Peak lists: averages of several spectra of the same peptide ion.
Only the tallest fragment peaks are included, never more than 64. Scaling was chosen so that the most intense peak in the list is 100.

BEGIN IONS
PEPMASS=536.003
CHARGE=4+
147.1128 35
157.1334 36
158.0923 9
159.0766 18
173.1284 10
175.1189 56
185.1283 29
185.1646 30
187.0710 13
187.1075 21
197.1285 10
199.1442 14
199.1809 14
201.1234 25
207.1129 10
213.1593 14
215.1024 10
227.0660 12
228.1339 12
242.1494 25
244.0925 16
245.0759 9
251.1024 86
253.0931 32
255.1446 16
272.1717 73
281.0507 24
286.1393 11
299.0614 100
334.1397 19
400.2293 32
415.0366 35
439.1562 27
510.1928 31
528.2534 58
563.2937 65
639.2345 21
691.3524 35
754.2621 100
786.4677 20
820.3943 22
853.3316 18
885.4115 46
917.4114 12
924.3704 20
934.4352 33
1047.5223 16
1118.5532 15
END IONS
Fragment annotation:
175.1189 → y1
272.1717 → y2
400.2293 → y3
563.2937 → y4
691.3524 → y5
820.3943 → y6
934.4352 → y7
1047.5223 → y8
1118.5532 → y9
253.0931 → b2
439.1562 → b4
510.1928 → b5
639.2345 → b6
754.2621 → b7
853.3316 → b8
924.3704 → b9
158.0923 → y1-NH3
255.1446 → y2-NH3
917.4114 → y7-NH3
157.1334 → int(AL-CO)
159.0766 → int(GE-CO)
185.1283 → int(AL)
187.0710 → int(GE)
187.1075 → int(DV-CO)
215.1024 → int(DV)
227.0660 → int(ED-H2O)
228.1339 → int(LN)
242.1494 → int(AVA)
244.0925 → int(NE)
245.0759 → int(ED)
286.1393 → int(DVA)
Call: HDGEAEDVAVALNEQYQPR (confident)
PTMs: none | Intensity explained: 61% | Bonds covered: 16 of 18 | Protein match: Glycine--tRNA ligase beta subunit (glyS, P00961) | Taxon: Escherichia coli | Residues the ladder does not order: H1-D2, G3-E4

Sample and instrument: Sampled organism(s): Escherichia coli. Fragmentation was carried out by HCD.